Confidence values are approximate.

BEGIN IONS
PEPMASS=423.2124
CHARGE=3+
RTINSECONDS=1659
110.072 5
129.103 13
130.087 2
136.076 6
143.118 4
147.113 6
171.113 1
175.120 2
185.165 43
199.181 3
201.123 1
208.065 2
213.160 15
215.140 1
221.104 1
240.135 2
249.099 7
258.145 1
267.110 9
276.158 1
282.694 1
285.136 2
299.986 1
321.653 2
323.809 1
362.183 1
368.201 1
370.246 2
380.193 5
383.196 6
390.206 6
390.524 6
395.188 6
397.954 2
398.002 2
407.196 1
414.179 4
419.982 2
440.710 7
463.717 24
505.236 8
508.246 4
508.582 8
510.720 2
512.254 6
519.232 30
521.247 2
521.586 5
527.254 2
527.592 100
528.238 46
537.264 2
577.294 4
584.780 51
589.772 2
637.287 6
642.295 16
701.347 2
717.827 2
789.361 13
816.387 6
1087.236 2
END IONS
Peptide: VLEHFHDNTR
Confidence: near certain
Not ruled out: none close
Modified residues: none | Formula: C55H82N18O17 | Theoretical neutral mass: 1266.6105 Da | Precursor error: +3.8 ppm | Share of listed intensity explained: 56% | Protein match: Integrin alpha-9 (ITGA9, Q13797) | Protein positions: 52-61 | Organism: Homo sapiens | Observed mass: 1266.615 Da
Peak labels: 584.780 [y9 2+] | 528.238 [y8 2+] | 185.165 [a2] | 519.232 [y8-H2O 2+] | 463.717 [y7 2+] | 642.295 [y5] | 213.160 [b2] | 789.361 [y6] | 267.110 [int. EH] | 505.236 [y4] | 249.099 [int. EH-H2O] | 390.206 [y3] | 395.188 [y6 2+] | 380.193 [int. LEH] | 110.072 [imm(H)] | 414.179 [int. EHF] | 285.136 [int. HF] | 240.135 [b4 2+] | 321.653 [y5 2+] | 175.120 [y1] | 362.183 [int. LEH-H2O]

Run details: Biological source: Homo sapiens. Spectra were acquired by HCD fragmentation.